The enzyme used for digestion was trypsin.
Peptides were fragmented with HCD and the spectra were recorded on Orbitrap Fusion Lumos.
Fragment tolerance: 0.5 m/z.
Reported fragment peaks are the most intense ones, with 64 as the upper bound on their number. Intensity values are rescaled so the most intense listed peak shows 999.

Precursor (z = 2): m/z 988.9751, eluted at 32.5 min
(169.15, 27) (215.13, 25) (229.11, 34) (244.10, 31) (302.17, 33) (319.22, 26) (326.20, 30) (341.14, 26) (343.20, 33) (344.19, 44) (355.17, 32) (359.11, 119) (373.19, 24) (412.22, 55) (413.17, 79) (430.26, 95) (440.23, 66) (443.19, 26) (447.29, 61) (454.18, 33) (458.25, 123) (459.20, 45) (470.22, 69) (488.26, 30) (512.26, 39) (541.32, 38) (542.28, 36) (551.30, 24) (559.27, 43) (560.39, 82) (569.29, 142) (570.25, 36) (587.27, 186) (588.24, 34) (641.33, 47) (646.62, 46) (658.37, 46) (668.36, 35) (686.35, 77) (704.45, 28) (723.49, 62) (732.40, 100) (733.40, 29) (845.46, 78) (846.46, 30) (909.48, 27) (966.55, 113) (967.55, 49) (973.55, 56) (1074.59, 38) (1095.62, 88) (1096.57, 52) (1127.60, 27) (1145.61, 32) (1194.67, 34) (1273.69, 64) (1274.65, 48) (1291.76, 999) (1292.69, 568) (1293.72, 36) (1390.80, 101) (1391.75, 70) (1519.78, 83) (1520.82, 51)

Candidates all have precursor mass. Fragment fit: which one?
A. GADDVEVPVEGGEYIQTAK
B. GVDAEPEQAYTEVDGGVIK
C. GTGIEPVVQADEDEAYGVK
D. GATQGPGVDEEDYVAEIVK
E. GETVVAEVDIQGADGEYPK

The answer is A.

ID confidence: 99%
Assigned peaks:
m/z 244.10: b3
m/z 302.17: y3-NH3
m/z 319.22: y3
m/z 341.14: b4-H2O
m/z 359.11: b4
m/z 430.26: a5 or y4-NH3
m/z 440.23: b5-H2O
m/z 447.29: y4
m/z 458.25: b5
m/z 459.20: b5 isotope
m/z 559.27: a6
m/z 560.39: y5
m/z 569.29: b6-H2O
m/z 587.27: b6
m/z 588.24: b6 isotope
m/z 658.37: a7
m/z 668.36: b7-H2O
m/z 686.35: b7
m/z 723.49: y6
m/z 909.48: y8
m/z 966.55: y9
m/z 967.55: y9 isotope
m/z 1095.62: y10
m/z 1096.57: y10 isotope
m/z 1194.67: y11
m/z 1273.69: y12-H2O
m/z 1291.76: y12
m/z 1292.69: y12 isotope
m/z 1390.80: y13
m/z 1391.75: y13 isotope
m/z 1519.78: y14
m/z 1520.82: y14 isotope